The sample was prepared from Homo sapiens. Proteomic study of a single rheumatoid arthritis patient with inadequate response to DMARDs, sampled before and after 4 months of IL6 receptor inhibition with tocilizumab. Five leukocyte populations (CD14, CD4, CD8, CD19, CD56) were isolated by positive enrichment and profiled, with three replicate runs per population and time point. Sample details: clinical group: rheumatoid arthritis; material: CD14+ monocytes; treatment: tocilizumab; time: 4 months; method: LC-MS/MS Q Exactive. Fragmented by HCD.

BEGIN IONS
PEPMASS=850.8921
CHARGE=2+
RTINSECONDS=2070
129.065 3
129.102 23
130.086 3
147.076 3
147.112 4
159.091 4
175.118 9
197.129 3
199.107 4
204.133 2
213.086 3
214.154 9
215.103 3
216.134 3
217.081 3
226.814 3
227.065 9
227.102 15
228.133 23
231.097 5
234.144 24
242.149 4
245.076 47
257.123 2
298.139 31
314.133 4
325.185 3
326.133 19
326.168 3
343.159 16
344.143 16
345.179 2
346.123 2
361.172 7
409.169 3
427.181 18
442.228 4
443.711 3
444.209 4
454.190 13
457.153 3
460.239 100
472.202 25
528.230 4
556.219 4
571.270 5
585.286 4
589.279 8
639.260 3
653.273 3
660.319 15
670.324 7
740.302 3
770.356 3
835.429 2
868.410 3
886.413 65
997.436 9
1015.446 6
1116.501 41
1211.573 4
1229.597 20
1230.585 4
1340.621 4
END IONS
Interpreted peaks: y1 +K = 147.112; y2 +S = 234.144; y4 +PE = 460.239; y5 +E = 589.279; y6 +A = 660.319; y8 +PE = 886.413; y8^2 = 443.711; y9 +E = 1015.446; y10 +T = 1116.501; b2 +ED = 245.076; b3 +V = 344.143; b4 +Q = 472.202; b5 +I = 585.286; y1-H2O = 129.102; y1-NH3 = 130.086; y2-H2O = 216.134; y3-H2O = 345.179; y4-H2O = 442.228; y5-H2O = 571.270; y9-H2O = 997.436; y11-H2O = 1211.573; y12-NH3 = 1340.621; y12-H2O^2 = 670.324; b2-H2O = 227.065; b3-H2O = 326.133; b4-H2O = 454.190; a2 = 217.081; a4 = 444.209; int. EP-CO = 199.107; int. TE-H2O = 213.086; int. QI-CO = 214.154; int. DV = 215.103; int. EP = 227.102; int. VQ = 228.133; int. TE = 231.097; int. QI = 242.149; int. PEA = 298.139; int. PES = 314.133; int. DVQ = 343.159; int. EPEA = 427.181; int. PEAEPE = 653.273
Sequences that fit: {"EDVQITEPEAEPESK": 0.99}
Molecular formula: C71H113N17O31; Intensity explained: 86%; Source protein: Rab11 family-interacting protein 1 (RAB11FIP1, Q6WKZ4); Location: 506-520; Species: Homo sapiens; Measured neutral mass: 1699.770 Da; Order taken from the database: E1-D2, P8-E9, P12-E13